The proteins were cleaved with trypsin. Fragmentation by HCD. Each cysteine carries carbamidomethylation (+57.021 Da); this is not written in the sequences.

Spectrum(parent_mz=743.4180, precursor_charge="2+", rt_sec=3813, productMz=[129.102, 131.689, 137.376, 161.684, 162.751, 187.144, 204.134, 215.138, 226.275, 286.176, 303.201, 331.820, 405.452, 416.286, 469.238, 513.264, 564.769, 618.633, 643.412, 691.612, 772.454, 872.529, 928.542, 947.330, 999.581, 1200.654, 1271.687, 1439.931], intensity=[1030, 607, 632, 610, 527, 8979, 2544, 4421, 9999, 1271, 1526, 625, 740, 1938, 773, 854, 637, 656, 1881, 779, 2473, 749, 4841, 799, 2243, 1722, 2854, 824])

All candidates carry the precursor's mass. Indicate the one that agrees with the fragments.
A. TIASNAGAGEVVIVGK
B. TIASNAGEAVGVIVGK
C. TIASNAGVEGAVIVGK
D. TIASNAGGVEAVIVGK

Best fit: C

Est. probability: 0.99
Peak annotations: 129.102 -> y1-H2O, 187.144 -> a2, 204.134 -> y2, 215.138 -> b2, 286.176 -> b3, 303.201 -> y3, 416.286 -> y4, 469.238 -> b5-H2O, 643.412 -> y7, 772.454 -> y8, 928.542 -> y10, 999.581 -> y11, 1200.654 -> y13, 1271.687 -> y14